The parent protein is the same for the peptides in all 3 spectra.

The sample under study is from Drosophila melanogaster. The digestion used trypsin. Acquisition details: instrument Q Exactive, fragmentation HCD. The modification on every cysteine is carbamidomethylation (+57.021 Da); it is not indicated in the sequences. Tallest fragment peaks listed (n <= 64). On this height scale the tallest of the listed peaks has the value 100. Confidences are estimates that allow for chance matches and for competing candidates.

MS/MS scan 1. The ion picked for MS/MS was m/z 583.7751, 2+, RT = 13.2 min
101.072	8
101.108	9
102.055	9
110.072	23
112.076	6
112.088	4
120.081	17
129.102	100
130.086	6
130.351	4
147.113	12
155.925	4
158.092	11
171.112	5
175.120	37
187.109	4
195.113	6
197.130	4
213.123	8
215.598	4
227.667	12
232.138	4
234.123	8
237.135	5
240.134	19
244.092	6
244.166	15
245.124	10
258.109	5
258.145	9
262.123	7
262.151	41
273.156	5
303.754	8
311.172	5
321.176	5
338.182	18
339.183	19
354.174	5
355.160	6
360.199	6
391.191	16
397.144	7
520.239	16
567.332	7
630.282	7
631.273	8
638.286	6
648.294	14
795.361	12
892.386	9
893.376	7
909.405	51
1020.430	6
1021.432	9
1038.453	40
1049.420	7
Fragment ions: 175.120 y1; 262.151 y2; 391.191 y3; 520.239 y4; 648.294 y5; 795.361 y6; 909.405 y7; 1038.453 y8; 258.145 b2; 158.092 y1-17; 245.124 y2-17; 631.273 y5-17; 892.386 y7-17; 1020.430 y8-18; 1021.432 y8-17; 240.134 b2-18; 354.174 b3-18; 355.160 b3-17; 630.282 b5-17; 101.108 a1; 244.092 EN internal; 258.109 QE internal; 101.072 immonium Q; 102.055 immonium E; 112.088 immonium R-17; 120.081 immonium F
Best hit: KENFQEESR (99%)

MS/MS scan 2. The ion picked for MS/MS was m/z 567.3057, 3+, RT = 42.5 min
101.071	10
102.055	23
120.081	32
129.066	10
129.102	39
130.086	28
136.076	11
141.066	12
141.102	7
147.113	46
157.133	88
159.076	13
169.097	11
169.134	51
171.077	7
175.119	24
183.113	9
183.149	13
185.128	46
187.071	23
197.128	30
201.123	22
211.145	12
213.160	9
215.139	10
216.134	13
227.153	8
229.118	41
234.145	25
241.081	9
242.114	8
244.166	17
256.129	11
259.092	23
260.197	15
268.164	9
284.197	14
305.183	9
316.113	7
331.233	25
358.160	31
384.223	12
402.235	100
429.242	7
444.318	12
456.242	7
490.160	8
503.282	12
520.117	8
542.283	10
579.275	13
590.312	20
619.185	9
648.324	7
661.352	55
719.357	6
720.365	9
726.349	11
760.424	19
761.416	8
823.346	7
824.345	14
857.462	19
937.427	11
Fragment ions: 147.113 y1; 234.145 y2; 305.183 y3; 402.235 y4; 503.282 y5; 590.312 y6; 661.352 y7; 760.424 y8; 429.242 y9(2+); 185.128 b2; 284.197 b3; 542.283 b5; 129.102 y1-18; 130.086 y1-17; 216.134 y2-18; 384.223 y4-18; 157.133 a2; 141.066 AS-18 internal; 141.102 PA-28 internal; 159.076 AS internal; 169.097 PA internal; 169.134 PV-28 internal; 183.113 IS-18 internal; 197.128 PV internal; 201.123 IS internal; 213.160 IV internal; 229.118 VE internal; 241.081 EE-18 internal; 256.129 PAS internal; 259.092 EE internal; 268.164 PVA internal; 358.160 VEE internal; 456.242 PVAST internal; 102.055 immonium E
Best hit: AIVEEISTPVASTPASK (90%)

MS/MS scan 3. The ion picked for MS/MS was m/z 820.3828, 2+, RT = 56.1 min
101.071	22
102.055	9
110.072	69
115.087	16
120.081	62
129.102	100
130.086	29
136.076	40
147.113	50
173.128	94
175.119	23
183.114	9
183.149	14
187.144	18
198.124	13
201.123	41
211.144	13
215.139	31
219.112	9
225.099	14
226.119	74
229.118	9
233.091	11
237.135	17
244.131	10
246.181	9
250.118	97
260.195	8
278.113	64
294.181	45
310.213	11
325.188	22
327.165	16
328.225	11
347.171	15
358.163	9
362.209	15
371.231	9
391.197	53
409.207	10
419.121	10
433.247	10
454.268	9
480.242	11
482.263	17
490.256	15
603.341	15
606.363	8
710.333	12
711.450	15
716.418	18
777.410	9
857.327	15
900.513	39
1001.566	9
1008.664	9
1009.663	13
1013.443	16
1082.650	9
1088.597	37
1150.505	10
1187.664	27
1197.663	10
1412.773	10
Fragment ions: 147.113 y1; 294.181 y2; 409.207 y3; 480.242 y4; 710.333 y6; 1013.443 y9; 1150.505 y10; 278.113 b2; 391.197 b3; 129.102 y1-18; 130.086 y1-17; 250.118 a2; 102.055 immonium E; 110.072 immonium H; 120.081 immonium F; 136.076 immonium Y
Best hit: NYIVHSTDTEADFK (99%)

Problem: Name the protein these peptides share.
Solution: Cytochrome P450 4g1 (Cyp4g1, Q9V3S0).

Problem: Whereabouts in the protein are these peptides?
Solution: KENFQEESR (277-285), AIVEEISTPVASTPASK (286-302), NYIVHSTDTEADFK (517-530).

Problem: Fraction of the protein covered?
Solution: The covered part amounts to 40 of 556 residues (7%).